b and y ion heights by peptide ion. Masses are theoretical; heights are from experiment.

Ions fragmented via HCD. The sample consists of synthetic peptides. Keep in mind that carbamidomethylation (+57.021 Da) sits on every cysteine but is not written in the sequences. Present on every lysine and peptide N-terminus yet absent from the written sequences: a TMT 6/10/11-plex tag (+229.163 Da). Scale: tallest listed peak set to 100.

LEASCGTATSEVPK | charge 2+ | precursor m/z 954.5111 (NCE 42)
343.254 (31.01) [b1+]
376.276 (29.00) [y1+]
472.297 (50.98) [b2+]
473.328 (100.00) [y2+]
543.334 (21.00) [b3+]
572.397 (7.00) [y3+]
630.366 (16.00) [b4+]
701.440 (1.00) [y4+]
788.472 (3.00) [y5+]
790.397 (8.00) [b5+]
847.418 (10.00) [b6+]
889.519 (1.00) [y6+]
948.466 (10.00) [b7+]
1019.503 (6.00) [b8+]
1120.551 (4.00) [b9+]
1207.583 (2.00) [b10+]
1336.625 (4.00) [b11+]

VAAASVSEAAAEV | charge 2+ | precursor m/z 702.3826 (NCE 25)
247.129 (38.45) [y2+]
318.166 (30.77) [y3+]
329.239 (7.69) [b1+]
389.203 (15.39) [y4+]
460.240 (7.69) [y5+]
471.313 (7.69) [b3+]
542.350 (30.77) [b4+]
629.382 (30.77) [b5+]
728.450 (92.30) [b6+]
815.482 (30.77) [b7+]
944.525 (38.45) [b8+]
1015.562 (69.25) [b9+]
1086.599 (100.00) [b10+]
1157.636 (46.15) [b11+]

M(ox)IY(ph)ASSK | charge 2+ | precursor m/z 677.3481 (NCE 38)
376.276 (100.00) [y1+]
377.206 (33.01) [b1+]
463.308 (33.01) [y2+]
490.290 (8.00) [b2+]
550.340 (31.01) [y3+]
621.377 (37.01) [y4+]
733.319 (3.00) [b3+]
804.356 (4.00) [b4+]
864.407 (28.00) [y5+]
977.491 (25.00) [y6+]

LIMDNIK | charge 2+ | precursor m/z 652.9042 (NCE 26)
343.254 (83.01) [b1+]
376.276 (52.98) [y1+]
456.338 (52.98) [b2+]
489.360 (10.00) [y2+]
587.379 (18.01) [b3+]
603.403 (93.99) [y3+]
702.406 (100.00) [b4+]
718.430 (23.00) [y4+]
816.449 (17.00) [b5+]
849.470 (79.00) [y5+]
929.533 (26.00) [b6+]
962.554 (68.99) [y6+]

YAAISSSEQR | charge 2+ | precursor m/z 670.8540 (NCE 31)
175.119 (26.00) [y1+]
303.178 (100.00) [y2+]
393.234 (41.99) [b1+]
432.220 (2.00) [y3+]
464.271 (31.01) [b2+]
519.252 (2.00) [y4+]
535.308 (33.01) [b3+]
606.284 (10.00) [y5+]
648.392 (38.99) [b4+]
693.316 (27.00) [y6+]
735.424 (20.00) [b5+]
806.400 (20.00) [y7+]
822.456 (13.00) [b6+]
877.437 (27.00) [y8+]
909.488 (15.00) [b7+]
948.474 (58.98) [y9+]
1038.531 (83.98) [b8+]
1166.589 (21.00) [b9+]

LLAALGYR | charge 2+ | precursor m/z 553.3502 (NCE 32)
175.119 (49.00) [y1+]
338.182 (3.00) [y2+]
343.254 (50.00) [b1+]
395.204 (7.00) [y3+]
456.338 (28.00) [b2+]
508.288 (8.00) [y4+]
527.375 (35.01) [b3+]
579.325 (16.00) [y5+]
598.413 (81.01) [b4+]
650.362 (45.00) [y6+]
711.497 (56.01) [b5+]
763.446 (91.02) [y7+]
768.518 (100.00) [b6+]
931.581 (31.01) [b7+]